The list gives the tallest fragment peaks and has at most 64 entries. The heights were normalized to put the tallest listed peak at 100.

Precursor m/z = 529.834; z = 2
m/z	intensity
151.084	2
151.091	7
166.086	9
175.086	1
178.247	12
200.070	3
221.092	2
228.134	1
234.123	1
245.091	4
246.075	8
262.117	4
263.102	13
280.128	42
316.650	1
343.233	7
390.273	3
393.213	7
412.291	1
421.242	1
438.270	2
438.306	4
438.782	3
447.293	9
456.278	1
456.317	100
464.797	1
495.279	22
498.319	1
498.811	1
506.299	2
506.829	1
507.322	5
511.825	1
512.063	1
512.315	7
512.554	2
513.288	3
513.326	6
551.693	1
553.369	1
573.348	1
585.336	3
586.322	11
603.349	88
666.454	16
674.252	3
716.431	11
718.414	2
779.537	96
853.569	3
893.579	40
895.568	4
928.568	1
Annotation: 166.09 = y1 +F, 280.13 = y2 +N, 393.21 = y3 +I, 506.30 = y4 +L, 603.35 = y5 +P, 716.43 = y6 +L, 343.23 = b3 +KTI, 456.32 = b4 +L, 553.37 = b5 +P, 666.45 = b6 +L, 779.54 = b7 +I, 390.27 = b7 2+, 893.58 = b8 +N, 447.29 = b8 2+, 262.12 = y2-H2O, 263.10 = y2-NH3, 586.32 = y5-NH3, 438.31 = b4-H2O, 438.78 = b8-NH3 2+, 228.13 = int. IN, 438.27 = int. PLIN
Candidates, best first:
* KTILPLINF	high
Elemental formula: C52H87N11O12
Matched intensity: 80%
Cleavages seen: 6 of 8
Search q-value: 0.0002
Source protein: 1-phosphatidylinositol 4,5-bisphosphate phosphodiesterase gamma-2 (PLCG2, P16885)
Residues: 167-175
Taxon: Homo sapiens
Precursor neutral mass: 1057.653 Da
Order not shown by the fragments: K1-I3

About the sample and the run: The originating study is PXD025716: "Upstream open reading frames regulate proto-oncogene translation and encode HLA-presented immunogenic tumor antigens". Species sampled: Homo sapiens. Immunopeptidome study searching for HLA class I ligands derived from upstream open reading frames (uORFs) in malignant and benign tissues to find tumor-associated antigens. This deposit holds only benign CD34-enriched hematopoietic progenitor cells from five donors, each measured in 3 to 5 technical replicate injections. Sample details: material: CD34-enriched hematopoietic progenitor cells from mobilized blood; clinical group: benign (no hematological malignancy); extract: HLA class I peptides (W6/32 immunoaffinity); method: nano-LC-MS/MS, Orbitrap Fusion Lumos, CID, positive. These are peptides measured without any protease digest. Frag. method: CID.